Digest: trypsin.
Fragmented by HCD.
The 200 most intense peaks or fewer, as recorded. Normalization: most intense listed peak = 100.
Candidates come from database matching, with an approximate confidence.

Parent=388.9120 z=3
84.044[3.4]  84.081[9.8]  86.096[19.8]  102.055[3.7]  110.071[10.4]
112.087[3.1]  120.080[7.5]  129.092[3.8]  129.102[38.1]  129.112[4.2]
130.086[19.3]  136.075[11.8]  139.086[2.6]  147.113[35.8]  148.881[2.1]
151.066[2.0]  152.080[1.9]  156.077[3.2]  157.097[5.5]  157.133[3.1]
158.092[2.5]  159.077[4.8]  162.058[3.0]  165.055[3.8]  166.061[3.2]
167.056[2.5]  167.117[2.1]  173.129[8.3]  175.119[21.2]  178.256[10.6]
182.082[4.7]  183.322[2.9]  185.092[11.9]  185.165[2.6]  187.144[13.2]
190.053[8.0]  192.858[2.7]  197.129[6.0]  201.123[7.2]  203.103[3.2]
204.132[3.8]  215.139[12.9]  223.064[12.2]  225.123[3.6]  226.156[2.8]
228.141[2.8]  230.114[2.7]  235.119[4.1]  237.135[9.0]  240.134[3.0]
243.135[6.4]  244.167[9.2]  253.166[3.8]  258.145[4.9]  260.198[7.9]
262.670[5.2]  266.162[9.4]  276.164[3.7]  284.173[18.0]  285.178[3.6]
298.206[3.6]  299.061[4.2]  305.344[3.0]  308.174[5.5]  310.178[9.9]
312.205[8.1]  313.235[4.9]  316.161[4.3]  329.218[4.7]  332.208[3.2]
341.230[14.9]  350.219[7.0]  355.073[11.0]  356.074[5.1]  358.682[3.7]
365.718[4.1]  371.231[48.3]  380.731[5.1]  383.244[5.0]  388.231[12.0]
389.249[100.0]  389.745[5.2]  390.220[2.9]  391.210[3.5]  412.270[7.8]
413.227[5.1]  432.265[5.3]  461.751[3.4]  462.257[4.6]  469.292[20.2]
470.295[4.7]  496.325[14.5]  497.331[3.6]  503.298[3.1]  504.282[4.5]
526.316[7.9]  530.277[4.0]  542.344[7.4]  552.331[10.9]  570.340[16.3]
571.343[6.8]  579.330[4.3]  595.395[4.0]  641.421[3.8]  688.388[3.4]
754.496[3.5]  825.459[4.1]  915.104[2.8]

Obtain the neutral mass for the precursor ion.
Applying (m/z − 1.00728) × 3 yields 1163.714 Da.

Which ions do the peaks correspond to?
147.113 = y1 +K; 284.173 = y2 +H; 383.244 = y3 +V; 496.325 = y4 +L; 595.395 = y5 +V; 298.206 = y5++; 228.141 = b2 +RA; 341.230 = b3 +L; 412.270 = b4 +A; 469.292 = b5 +G; 570.340 = b6 +T; 129.102 = y1-H2O; 130.086 = y1-NH3; 266.162 = y2-H2O; 552.331 = b6-H2O; 129.112 = a1; 313.235 = a3; 542.344 = a6; 230.114 = internal AGT; 240.134 = internal GTV-H2O; 258.145 = internal GTV; 350.219 = internal LVH; 371.231 = internal GTVL; 84.081 = immonium K-NH3; 86.096 = immonium L/I; 110.071 = immonium H; 112.087 = immonium R-NH3; 285.178 = y2 isotope; 470.295 = b5 isotope; 497.331 = y4 isotope; 571.343 = b6 isotope

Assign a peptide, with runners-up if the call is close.
1) RALAGTVLVHK	0.99

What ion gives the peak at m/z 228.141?
That's b2 at m/z 228.141, in other words the first 2 residues (RA), charge 1+.

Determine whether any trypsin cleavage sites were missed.
missed=1; after R1.

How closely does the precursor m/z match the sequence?
The mass error is +0.3 ppm, as the calculated m/z is 388.9119.